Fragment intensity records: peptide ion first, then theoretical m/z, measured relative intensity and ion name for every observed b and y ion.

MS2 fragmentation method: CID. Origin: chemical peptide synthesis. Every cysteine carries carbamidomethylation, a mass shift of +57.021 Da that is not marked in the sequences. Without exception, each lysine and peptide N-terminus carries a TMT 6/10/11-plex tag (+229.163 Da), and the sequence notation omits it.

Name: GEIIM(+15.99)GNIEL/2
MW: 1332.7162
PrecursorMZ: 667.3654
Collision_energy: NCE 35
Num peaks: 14
261.145 174 y2+
374.229 87 y3+
416.234 43 b2+
488.271 43 y4+
529.318 261 b3+
545.293 261 y5+
642.402 565 b4+
692.328 348 y6+
789.438 348 b5+
805.412 109 y7+
846.459 43 b6+
960.502 282 b7+
1073.586 999 b8+
1202.629 22 b9+

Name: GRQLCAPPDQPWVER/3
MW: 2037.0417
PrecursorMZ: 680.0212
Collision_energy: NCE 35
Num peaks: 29
286.179 12 b3++
343.685 12 y5++
403.230 12 y3+
422.737 94 b5++
458.255 82 b6++
506.782 129 b7++
513.754 12 y8++
555.308 35 b8++
562.280 188 y9++
571.351 24 b3+
589.309 35 y4+
597.799 12 y10++
612.821 999 b9++
686.362 82 y5+
725.377 35 b11++
734.356 24 y12++
798.385 59 y13++
814.421 423 y6+
818.417 118 b12++
844.466 24 b5+
867.951 71 b13++
876.436 12 y14++
915.503 94 b6+
929.448 24 y7+
932.472 235 b14++
1026.500 71 y8+
1123.553 106 y9+
1194.590 12 y10+
1224.636 24 b9+

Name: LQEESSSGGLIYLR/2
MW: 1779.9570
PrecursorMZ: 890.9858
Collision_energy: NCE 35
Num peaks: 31
288.203 60 y2+
343.254 480 b1+
439.758 30 y8++
451.266 160 y3+
471.313 500 b2+
483.274 30 y9++
526.790 30 y10++
564.350 170 y4+
591.312 80 y11++
600.355 739 b3+
655.833 70 y12++
677.434 90 y5+
719.862 90 y13++
729.398 919 b4+
734.456 170 y6+
791.477 330 y7+
816.430 400 b5+
878.509 390 y8+
903.462 180 b6+
965.541 370 y9+
990.494 200 b7+
1047.516 170 b8+
1052.573 999 y10+
1104.537 390 b9+
1181.616 769 y11+
1217.621 719 b10+
1310.659 440 y12+
1330.705 589 b11+
1438.717 689 y13+
1493.769 270 b12+
1606.853 340 b13+

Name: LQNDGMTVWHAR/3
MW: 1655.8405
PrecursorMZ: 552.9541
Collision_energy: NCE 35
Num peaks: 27
175.119 108 y1+
246.156 95 y2+
285.151 95 y4++
334.685 67 y5++
343.254 135 b1+
383.215 324 y3+
385.209 297 y6++
450.729 95 y7++
471.313 230 b2+
479.240 446 y8++
536.753 688 y9++
569.294 999 y4+
585.356 108 b3+
593.775 81 y10++
657.804 135 y11++
668.363 338 y5+
700.383 405 b4+
706.353 135 b10++
741.872 175 b11++
757.404 446 b5+
769.410 405 y6+
888.445 257 b6+
900.451 27 y7+
957.472 40 y8+
989.492 95 b7+
1088.561 81 b8+
1274.640 27 b9+

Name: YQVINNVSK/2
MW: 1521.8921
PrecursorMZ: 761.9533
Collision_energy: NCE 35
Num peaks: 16
376.276 300 y1+
393.234 519 b1+
463.308 859 y2+
521.292 779 b2+
562.376 280 y3+
620.361 999 b3+
676.419 659 y4+
733.445 809 b4+
790.462 919 y5+
847.488 400 b5+
903.546 959 y6+
961.530 330 b6+
1002.615 589 y7+
1060.599 529 b7+
1130.673 500 y8+
1147.631 310 b8+

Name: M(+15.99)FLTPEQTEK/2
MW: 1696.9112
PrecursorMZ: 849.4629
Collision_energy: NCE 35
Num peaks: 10
376.276 125 y1+
377.206 125 b1+
637.358 125 b3+
734.425 125 y4+
738.406 500 b4+
960.520 999 y6+
1061.568 375 y7+
1174.652 125 y8+
1321.720 125 y9+
1322.650 250 b9+

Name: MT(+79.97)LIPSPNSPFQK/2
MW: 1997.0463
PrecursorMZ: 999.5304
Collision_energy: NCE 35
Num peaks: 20
361.211 30 b1+
376.276 80 y1+
504.334 20 y2+
542.225 40 b2+
615.838 10 y9++
655.309 60 b3+
672.380 20 y10++
748.456 70 y4+
768.393 529 b4+
819.429 10 y12++
835.488 50 y5+
865.446 30 b5+
952.478 40 b6+
1046.583 120 y7+
1133.615 30 y8+
1163.573 10 b8+
1230.668 999 y9+
1343.752 120 y10+
1456.836 100 y11+
1622.785 20 b12+

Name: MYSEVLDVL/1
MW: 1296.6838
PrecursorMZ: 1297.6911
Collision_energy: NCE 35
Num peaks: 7
524.274 40 b2+
611.306 30 b3+
740.349 200 b4+
839.417 300 b5+
952.501 230 b6+
1067.528 999 b7+
1166.596 739 b8+

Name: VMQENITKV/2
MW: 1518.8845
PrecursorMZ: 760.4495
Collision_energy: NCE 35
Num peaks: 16
329.239 200 b1+
460.279 160 b2+
475.344 170 y2+
530.814 20 y7++
576.392 260 y3+
588.338 140 b3+
689.476 150 y4+
701.910 999 b8++
717.380 230 b4+
803.519 240 y5+
831.423 170 b5+
932.561 200 y6+
944.507 200 b6+
1045.555 120 b7+
1060.620 200 y7+
1191.661 380 y8+

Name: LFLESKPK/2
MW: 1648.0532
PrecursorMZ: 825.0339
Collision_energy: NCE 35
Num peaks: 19
343.254 330 b1+
376.276 120 y1+
459.313 150 y4++
473.328 999 y2+
490.323 390 b2+
523.834 60 y5++
580.376 90 y6++
588.873 190 b6++
603.407 330 b3+
637.400 30 b7++
653.910 240 y7++
732.449 599 b4+
830.586 30 y3+
917.618 659 y4+
1046.661 390 y5+
1159.745 410 y6+
1176.739 729 b6+
1273.792 10 b7+
1306.813 450 y7+